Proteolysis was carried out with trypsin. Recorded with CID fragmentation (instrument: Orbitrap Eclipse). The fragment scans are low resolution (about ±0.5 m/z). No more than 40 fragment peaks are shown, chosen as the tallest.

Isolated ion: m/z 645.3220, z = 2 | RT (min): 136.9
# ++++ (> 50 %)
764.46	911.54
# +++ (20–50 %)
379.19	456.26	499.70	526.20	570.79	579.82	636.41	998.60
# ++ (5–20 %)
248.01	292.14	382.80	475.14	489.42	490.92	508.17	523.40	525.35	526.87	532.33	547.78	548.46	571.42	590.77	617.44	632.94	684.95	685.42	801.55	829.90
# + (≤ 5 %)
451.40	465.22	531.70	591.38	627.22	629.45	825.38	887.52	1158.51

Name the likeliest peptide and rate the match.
{"[TMTpro]-C[Carbamidomethyl]WIFSC[Carbamidomethyl]L": "high"}

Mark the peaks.
y2 at 292.14, y3 at 379.19, y4 at 526.20, y6 at 825.38, b1 at 465.22, b3 at 764.46, b4 at 911.54, b5 at 998.60, b6 at 1158.51, y4-H2O at 508.17, parent-H2O 2+ at 636.41

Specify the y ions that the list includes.
y2, y3, y4 and y6.

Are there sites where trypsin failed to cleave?
None.